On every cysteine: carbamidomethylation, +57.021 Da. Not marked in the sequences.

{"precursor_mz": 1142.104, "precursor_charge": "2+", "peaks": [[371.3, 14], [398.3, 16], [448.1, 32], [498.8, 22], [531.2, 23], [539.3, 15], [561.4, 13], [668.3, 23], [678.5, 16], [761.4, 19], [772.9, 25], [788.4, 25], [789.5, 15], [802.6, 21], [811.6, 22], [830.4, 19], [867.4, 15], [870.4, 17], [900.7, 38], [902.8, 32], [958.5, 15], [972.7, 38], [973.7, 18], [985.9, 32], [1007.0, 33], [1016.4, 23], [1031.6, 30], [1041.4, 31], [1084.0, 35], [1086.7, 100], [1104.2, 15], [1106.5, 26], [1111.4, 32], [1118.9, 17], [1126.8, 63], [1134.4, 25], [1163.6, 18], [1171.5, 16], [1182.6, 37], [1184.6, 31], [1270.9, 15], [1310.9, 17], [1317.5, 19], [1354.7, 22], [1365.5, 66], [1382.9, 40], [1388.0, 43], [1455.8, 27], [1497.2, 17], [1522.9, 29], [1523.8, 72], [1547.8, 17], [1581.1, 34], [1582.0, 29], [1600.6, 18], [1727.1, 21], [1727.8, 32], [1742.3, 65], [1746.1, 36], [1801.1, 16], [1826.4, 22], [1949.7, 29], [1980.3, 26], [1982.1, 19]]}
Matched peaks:
y4 448.1
y5 561.4
y7 788.4
y9 972.7
y11 1182.6
y12 1310.9
y14 1522.9
y16 1727.1
b8 761.4
b14 1382.9
b20 1980.3
b6-H2O 539.3
a9 830.4
y7 M+1 789.5
Call: IASGEVFGPDQPIALNLLGSER (99%)
Intensity explained: 19%; Bond coverage: 10 of 21; Organism: Ceratopteris richardii

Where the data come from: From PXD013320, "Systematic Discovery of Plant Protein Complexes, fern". The sample material stems from Ceratopteris richardii. The sample: run type: fraction series; material: frond extract; extract: native extract, size exclusion chromatography. The sample was digested using trypsin. Tandem mass spectra were obtained on Orbitrap Fusion. Fragment tolerance: 0.5 m/z.